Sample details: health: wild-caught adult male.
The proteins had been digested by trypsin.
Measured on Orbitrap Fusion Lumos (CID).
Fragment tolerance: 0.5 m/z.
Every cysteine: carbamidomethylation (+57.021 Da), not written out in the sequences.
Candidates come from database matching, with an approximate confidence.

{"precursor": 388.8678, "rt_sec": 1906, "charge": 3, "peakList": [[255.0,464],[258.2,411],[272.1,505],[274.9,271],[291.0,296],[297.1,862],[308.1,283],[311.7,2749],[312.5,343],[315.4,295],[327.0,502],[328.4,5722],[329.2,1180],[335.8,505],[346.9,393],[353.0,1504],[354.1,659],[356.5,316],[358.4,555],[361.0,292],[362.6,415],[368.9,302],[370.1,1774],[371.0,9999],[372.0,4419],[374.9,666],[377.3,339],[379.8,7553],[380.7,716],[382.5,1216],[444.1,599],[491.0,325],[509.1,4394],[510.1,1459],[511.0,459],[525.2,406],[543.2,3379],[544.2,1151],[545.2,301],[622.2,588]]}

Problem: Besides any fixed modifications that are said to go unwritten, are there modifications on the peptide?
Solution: None.

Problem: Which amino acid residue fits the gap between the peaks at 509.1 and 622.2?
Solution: Here the gap is 113.1, a match for leucine or isoleucine (L/I) with its residue mass of 113.1.

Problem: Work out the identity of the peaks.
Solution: 509.1 -> y4; 622.2 -> y5; 311.7 -> y5++; 444.1 -> b4; 543.2 -> b5; 328.4 -> b6++; 297.1 -> b3-H2O; 510.1 -> y4 iso1; 544.2 -> b5 iso1

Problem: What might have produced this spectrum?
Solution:
- KVSEVIDSCK - 95%

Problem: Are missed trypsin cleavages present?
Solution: 1 missed, following K1.

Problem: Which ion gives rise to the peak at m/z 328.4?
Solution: m/z 328.4: b6++, the first 6 residues (KVSEVI), charge 2+.